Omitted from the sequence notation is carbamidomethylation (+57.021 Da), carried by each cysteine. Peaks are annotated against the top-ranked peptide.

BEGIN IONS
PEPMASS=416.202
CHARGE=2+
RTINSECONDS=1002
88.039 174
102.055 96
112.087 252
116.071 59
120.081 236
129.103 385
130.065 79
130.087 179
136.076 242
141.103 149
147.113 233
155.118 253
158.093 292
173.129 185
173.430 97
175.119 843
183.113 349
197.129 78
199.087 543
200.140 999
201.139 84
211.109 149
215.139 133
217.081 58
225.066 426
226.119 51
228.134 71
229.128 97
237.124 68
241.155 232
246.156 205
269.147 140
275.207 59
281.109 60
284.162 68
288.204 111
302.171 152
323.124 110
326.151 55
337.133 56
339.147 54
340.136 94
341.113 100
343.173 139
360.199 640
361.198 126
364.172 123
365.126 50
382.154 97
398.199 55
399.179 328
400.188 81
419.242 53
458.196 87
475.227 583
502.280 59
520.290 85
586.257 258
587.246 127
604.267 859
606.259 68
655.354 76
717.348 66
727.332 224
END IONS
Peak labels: {"y1+ +R": 175.12, "y2+ +A": 246.16, "y3+ +N": 360.20, "y4+ +D": 475.23, "y5+ +E": 604.27, "y6+ +L": 717.35, "b2+ +NL": 228.13, "y1-NH3+": 158.09, "y2-NH3+": 229.13, "y3-NH3+": 343.17, "y4-NH3+": 458.20, "y5-NH3+": 587.25, "b2-NH3+": 211.11, "a2+": 200.14, "D immonium": 88.04, "E immonium": 102.06, "R-NH3 immonium": 112.09}
Candidates:
#1 NLEDNAR	0.99
Modified residues: none
Theoretical neutral mass: 830.3882 Da
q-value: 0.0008
Measured neutral mass: 830.389 Da

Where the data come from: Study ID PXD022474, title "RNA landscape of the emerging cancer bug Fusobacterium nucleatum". Species sampled: Fusobacterium nucleatum subsp. nucleatum ATCC 23726. Sample details: strain: ATCC 23726. Proteins were proteolysed with trypsin. The peptide ions were fragmented by HCD; the mass spectrometer was Orbitrap Fusion.